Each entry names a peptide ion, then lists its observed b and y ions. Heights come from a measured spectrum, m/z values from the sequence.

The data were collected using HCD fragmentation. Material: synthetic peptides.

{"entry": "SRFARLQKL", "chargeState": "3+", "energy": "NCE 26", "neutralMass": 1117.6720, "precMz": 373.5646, "mzs": [494.296, 430.248, 132.102, 309.677, 366.219, 260.197, 438.277, 244.140, 391.209, 462.246, 388.255, 501.340, 618.347], "intensities": [1.00, 0.38, 0.20, 0.15, 0.10, 0.07, 0.04, 0.03, 0.03, 0.02, 0.01, 0.01, 0.01], "assignment": ["b8++", "b7++", "y1", "b5++", "b6++", "y2", "y7++", "b2", "b3", "b4", "y3", "y4", "b5"]}

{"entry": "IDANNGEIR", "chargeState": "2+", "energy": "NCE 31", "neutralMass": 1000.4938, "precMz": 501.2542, "mzs": [888.417, 773.390, 229.118, 702.353, 588.310, 474.267, 288.203, 175.119, 300.155, 417.246, 414.198, 528.241, 714.305], "intensities": [1.00, 0.86, 0.50, 0.35, 0.29, 0.22, 0.20, 0.13, 0.07, 0.04, 0.02, 0.01, 0.01], "assignment": ["y8", "y7", "b2", "y6", "y5", "y4", "y2", "y1", "b3", "y3", "b4", "b5", "b7"]}

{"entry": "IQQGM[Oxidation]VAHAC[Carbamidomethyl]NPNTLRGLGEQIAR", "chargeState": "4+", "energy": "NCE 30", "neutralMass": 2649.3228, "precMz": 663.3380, "mzs": [803.734, 761.048, 953.987, 885.457, 242.150, 989.491, 989.505, 712.902, 849.939, 636.327, 659.996, 660.006, 846.420, 1039.040, 769.924, 742.041, 175.119, 693.029, 370.208, 664.376, 475.604, 622.302, 843.468, 487.299, 607.354, 1141.068], "intensities": [1.00, 0.75, 0.53, 0.52, 0.47, 0.29, 0.29, 0.27, 0.27, 0.20, 0.14, 0.14, 0.14, 0.11, 0.10, 0.09, 0.09, 0.08, 0.07, 0.06, 0.03, 0.03, 0.03, 0.03, 0.02, 0.02], "assignment": ["y22+++", "y21+++", "y17++", "y16++", "b2", "b18++", "y18++", "y13++", "y15++", "y17+++", "b18+++", "y18+++", "y23+++", "y19++", "y14++", "y20+++", "y1", "y19+++", "b3", "y12++", "y13+++", "b17+++", "y8", "y4", "y11++", "y21++"]}

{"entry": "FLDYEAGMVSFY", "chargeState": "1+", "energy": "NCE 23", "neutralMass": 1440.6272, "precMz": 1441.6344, "mzs": [1026.460, 927.392, 1113.492, 1260.561, 774.349, 796.351, 739.330, 668.293, 903.392, 703.312, 1066.455, 416.182, 646.291, 539.250, 1181.482, 515.250, 376.187, 329.150], "intensities": [1.00, 0.63, 0.29, 0.19, 0.14, 0.14, 0.14, 0.07, 0.06, 0.05, 0.04, 0.02, 0.02, 0.02, 0.01, 0.01, 0.01, 0.01], "assignment": ["b9", "b8", "b10", "b11", "y7", "b7", "b6", "b5", "y8", "y6", "y9", "y3", "y5", "b4", "y10", "y4", "b3", "y2"]}

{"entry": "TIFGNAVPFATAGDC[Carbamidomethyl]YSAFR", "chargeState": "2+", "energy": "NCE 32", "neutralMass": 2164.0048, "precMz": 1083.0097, "mzs": [1462.642, 803.350, 604.309, 1147.484, 1561.710, 975.399, 215.139, 1046.436, 1218.521, 175.119, 1365.589, 1632.748, 480.257, 703.377, 643.320, 731.825, 918.377, 393.224, 533.272, 322.187, 1803.812, 419.229, 1746.790], "intensities": [1.00, 0.17, 0.10, 0.08, 0.06, 0.06, 0.06, 0.05, 0.05, 0.03, 0.03, 0.03, 0.02, 0.02, 0.02, 0.02, 0.01, 0.01, 0.01, 0.01, 0.01, 0.01, 0.01], "assignment": ["y13", "y6", "b6", "y10", "y14", "y8", "b2", "y9", "y11", "y1", "y12", "y15", "y4", "b7", "y5", "y13++", "y7", "y3", "b5", "y2", "y17", "b4", "y16"]}

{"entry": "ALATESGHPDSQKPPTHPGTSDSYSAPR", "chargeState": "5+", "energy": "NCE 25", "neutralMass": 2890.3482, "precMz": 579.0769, "mzs": [430.241, 185.128, 569.262, 767.368, 785.368, 845.721, 767.024, 343.209, 802.707, 272.172, 593.304, 638.310, 709.003, 256.166, 676.652, 680.336, 523.915, 297.156, 738.014, 879.404, 609.299, 773.696, 736.842, 215.624, 913.445, 882.395, 357.213, 754.689, 661.820, 710.347, 566.613, 340.672, 175.119], "intensities": [1.00, 0.74, 0.51, 0.45, 0.45, 0.30, 0.28, 0.23, 0.21, 0.19, 0.17, 0.15, 0.14, 0.12, 0.12, 0.12, 0.12, 0.11, 0.10, 0.08, 0.07, 0.06, 0.06, 0.06, 0.06, 0.04, 0.04, 0.04, 0.04, 0.04, 0.03, 0.02, 0.02], "assignment": ["y4", "b2", "y11++", "b8", "y15++", "y24+++", "b23+++", "y3", "y23+++", "y2", "y5", "y18+++", "y20+++", "b3", "y19+++", "y6", "y15+++", "y5++", "b22+++", "y25+++", "y17+++", "y22+++", "y14++", "y4++", "y17++", "y8", "b4", "y21+++", "b13++", "b14++", "y16+++", "y6++", "y1"]}

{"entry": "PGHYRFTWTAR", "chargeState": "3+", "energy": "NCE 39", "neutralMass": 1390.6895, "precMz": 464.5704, "mzs": [175.119, 647.826, 550.785, 619.315, 155.081, 533.283, 781.399, 347.204, 634.331, 469.254, 611.305, 292.140, 306.156, 246.156], "intensities": [1.00, 0.85, 0.60, 0.27, 0.25, 0.23, 0.21, 0.20, 0.15, 0.10, 0.10, 0.08, 0.07, 0.06], "assignment": ["y1", "y10++", "y8++", "y9++", "b2", "y4", "y6", "y3", "y5", "y7++", "b5", "b3", "b5++", "y2"]}

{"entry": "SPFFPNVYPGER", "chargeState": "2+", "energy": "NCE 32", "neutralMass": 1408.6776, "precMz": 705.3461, "mzs": [931.463, 332.160, 1078.532, 185.092, 458.236, 621.299, 466.235, 1225.600, 834.410, 479.229, 720.367, 539.769, 175.119, 661.830, 304.162, 361.183, 789.393, 690.325, 952.456, 1235.573], "intensities": [1.00, 0.32, 0.14, 0.13, 0.12, 0.10, 0.09, 0.09, 0.08, 0.06, 0.04, 0.04, 0.03, 0.01, 0.01, 0.01, 0.01, 0.01, 0.01, 0.01], "assignment": ["y8", "b3", "y9", "b2", "y4", "y5", "y8++", "y10", "y7", "b4", "y6", "y9++", "y1", "y11++", "y2", "y3", "b7", "b6", "b8", "b11"]}

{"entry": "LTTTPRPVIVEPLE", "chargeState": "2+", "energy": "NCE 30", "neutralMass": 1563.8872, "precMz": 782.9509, "mzs": [1207.704, 358.197, 261.145, 1078.662, 979.594, 215.139, 1148.667, 487.240, 148.060, 866.509, 604.356, 539.835, 490.300, 1350.763, 670.388, 652.882, 1249.715, 433.758, 1417.841, 417.234, 316.187, 709.424], "intensities": [1.00, 0.98, 0.23, 0.22, 0.17, 0.07, 0.06, 0.06, 0.05, 0.05, 0.04, 0.03, 0.03, 0.03, 0.03, 0.02, 0.01, 0.01, 0.01, 0.01, 0.01, 0.01], "assignment": ["b11", "y3", "y2", "b10", "b9", "b2", "y10", "y4", "y1", "b8", "b11++", "b10++", "b9++", "y12", "b6", "b12++", "y11", "b8++", "b13", "b4", "b3", "b13++"]}